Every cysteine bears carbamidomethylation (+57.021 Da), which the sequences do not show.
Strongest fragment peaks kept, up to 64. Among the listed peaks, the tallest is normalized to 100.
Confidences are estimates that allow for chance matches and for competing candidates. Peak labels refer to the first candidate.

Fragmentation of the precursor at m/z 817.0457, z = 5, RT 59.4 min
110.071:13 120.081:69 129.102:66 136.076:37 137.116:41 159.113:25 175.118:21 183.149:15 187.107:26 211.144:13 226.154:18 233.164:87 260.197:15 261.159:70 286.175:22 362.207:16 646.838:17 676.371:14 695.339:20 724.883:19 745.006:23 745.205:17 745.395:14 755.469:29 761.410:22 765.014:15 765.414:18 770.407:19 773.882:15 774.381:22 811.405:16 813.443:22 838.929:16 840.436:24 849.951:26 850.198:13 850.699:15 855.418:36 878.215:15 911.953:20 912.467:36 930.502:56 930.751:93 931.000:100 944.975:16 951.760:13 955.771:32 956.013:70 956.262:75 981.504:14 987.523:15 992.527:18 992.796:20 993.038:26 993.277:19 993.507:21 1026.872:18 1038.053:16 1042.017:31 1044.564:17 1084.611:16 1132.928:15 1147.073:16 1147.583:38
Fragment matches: 175.12: y1 +R, 676.37: y5, 773.88: y14²⁺, 855.42: y15²⁺ +Y, 911.95: y16²⁺ +I, 993.51: y17²⁺ +Y, 1042.02: y18²⁺ +P, 1147.07: y20²⁺ +PI, 261.16: b2 +IF, 362.21: b3 +T, 774.38: y6-NH3, 233.16: a2, 813.44: precursor-NH3⁵⁺, 110.07: imm(H), 120.08: imm(F), 136.08: imm(Y), 1147.58: y20²⁺+i
Suggested sequence: IFTPLLHQIELEKPKPIPYIYGSRGPTEADELMKR with an M+1 precursor
Confidence in the match: highly likely, 90%
Runners-up: none
Mods: none
Monoisotopic mass: 4079.1918 Da
Bond coverage: 10 of 34
Species: Homo sapiens
Neutral mass: 4080.192 Da (M+1 peak)
Residues the ladder does not order: I1-F2, P4-K15, P16-I17, G22-D30, E31-K34

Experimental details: The sample comes from Homo sapiens. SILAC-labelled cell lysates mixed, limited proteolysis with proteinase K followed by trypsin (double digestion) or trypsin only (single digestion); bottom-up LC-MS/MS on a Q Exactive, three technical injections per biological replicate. The proteins underwent trypsin digestion. Note that fragmentation was by HCD.